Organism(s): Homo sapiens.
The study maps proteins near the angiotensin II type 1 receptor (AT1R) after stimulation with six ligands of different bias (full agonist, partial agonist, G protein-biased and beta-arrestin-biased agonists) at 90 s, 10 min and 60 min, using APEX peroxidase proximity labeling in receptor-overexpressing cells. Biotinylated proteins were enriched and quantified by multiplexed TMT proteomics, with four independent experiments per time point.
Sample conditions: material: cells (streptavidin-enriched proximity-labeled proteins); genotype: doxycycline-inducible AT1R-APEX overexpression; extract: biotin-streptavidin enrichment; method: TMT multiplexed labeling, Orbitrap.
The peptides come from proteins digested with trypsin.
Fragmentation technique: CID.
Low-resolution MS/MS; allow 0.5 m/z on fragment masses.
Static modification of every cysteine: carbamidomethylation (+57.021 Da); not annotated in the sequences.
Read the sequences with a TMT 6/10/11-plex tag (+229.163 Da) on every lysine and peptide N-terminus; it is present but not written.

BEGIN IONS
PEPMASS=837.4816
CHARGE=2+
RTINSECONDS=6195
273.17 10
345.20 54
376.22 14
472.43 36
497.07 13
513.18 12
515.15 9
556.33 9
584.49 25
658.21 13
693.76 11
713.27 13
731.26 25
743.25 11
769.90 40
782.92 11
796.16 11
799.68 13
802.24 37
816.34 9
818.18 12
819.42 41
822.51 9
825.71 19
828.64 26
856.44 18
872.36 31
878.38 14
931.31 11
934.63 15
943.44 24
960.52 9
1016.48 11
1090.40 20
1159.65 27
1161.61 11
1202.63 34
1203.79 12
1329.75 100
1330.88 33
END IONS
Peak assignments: 872.36 y(7), 943.44 y(8), 472.43 y(8)++, 1090.40 y(9), 1161.61 y(10), 1329.75 y(12), 345.20 b(1), 513.18 b(3), 731.26 b(5), 802.24 b(6), 713.27 b(5)-H2O, 556.33 a(4), 828.64 precursor-H2O++, 1330.88 y(12) M+1
Assignment: DPAAFAPILNFLR
P(correct): 0.90
Mods: only the fixed ones | Error: -1.0 ppm | Cleavages seen: 5 of 12 | Precursor neutral mass: 1672.949 Da